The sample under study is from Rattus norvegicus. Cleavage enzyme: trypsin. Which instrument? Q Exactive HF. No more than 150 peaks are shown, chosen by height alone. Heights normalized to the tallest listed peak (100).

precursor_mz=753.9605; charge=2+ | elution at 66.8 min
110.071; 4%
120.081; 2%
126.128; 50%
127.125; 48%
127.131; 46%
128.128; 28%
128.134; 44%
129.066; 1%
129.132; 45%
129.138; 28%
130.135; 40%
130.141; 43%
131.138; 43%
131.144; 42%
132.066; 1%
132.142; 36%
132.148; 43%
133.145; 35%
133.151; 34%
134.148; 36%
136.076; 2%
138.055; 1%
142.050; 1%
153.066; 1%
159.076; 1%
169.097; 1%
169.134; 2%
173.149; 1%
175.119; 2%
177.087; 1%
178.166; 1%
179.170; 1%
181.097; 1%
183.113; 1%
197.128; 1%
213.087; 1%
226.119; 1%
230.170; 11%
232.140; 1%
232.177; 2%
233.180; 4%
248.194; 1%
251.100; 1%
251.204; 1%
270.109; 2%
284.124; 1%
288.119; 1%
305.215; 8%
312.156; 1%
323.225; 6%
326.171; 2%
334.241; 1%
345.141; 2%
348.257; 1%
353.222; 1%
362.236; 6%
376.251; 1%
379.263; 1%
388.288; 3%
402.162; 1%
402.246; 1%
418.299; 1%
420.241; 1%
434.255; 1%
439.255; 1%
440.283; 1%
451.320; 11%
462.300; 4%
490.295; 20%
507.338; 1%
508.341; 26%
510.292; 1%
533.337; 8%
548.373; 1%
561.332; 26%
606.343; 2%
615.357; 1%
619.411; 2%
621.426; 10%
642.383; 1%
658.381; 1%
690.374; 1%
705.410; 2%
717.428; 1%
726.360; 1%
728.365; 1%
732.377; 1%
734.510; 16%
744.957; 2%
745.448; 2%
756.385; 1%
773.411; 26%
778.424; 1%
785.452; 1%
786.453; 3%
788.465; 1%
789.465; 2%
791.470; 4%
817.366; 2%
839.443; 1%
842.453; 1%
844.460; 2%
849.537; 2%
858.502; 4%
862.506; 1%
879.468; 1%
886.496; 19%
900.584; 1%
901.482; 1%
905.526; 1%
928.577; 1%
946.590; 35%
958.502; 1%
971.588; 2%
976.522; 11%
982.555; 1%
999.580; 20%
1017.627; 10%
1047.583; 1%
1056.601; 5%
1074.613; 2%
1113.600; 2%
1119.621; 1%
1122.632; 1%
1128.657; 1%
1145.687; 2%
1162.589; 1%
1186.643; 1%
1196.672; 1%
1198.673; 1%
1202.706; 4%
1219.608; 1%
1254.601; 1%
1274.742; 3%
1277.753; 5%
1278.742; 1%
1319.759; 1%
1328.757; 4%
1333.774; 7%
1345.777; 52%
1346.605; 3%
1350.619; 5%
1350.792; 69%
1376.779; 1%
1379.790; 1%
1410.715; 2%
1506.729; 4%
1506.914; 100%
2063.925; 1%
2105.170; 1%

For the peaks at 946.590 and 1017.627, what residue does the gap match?
Between the peaks lies a gap of 71.037, matching alanine (A), for which the residue mass is 71.037.

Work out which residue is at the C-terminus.
Lysine, written K.

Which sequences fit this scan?
#1 [TMTpro]-GQAPDLIGK[TMTpro], 99%

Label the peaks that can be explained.
126.128 (reporter ion) | 127.125 (reporter ion) | 127.131 (reporter ion) | 128.128 (reporter ion) | 128.134 (reporter ion) | 129.132 (reporter ion) | 129.138 (reporter ion) | 130.135 (reporter ion) | 130.141 (reporter ion) | 131.138 (reporter ion) | 131.144 (reporter ion) | 132.142 (reporter ion) | 132.148 (reporter ion) | 133.145 (reporter ion) | 133.151 (reporter ion) | 134.148 (reporter ion) | 169.097 (AP internal) | 213.087 (PD internal) | 284.124 (APD internal) | 305.215 (whole tag) | 326.171 (PDL internal) | 334.241 (a1) | 362.236 (b1) | 439.255 (PDLI internal) | 451.320 (y1) | 462.300 (a2) | 490.295 (b2) | 508.341 (y2) | 533.337 (a3) | 561.332 (b3) | 621.426 (y3) | 658.381 (b4) | 734.510 (y4) | 744.957 (prec-H2O^2+) | 745.448 (prec-NH3^2+) | 756.385 (b5-NH3) | 773.411 (b5) | 849.537 (y5) | 858.502 (a6) | 886.496 (b6) | 928.577 (y6-H2O) | 946.590 (y6) | 971.588 (a7) | 982.555 (b7-NH3) | 999.580 (b7) | 1017.627 (y7) | 1056.601 (b8) | 1128.657 (y8-NH3) | 1145.687 (y8) | 1506.914 (prec)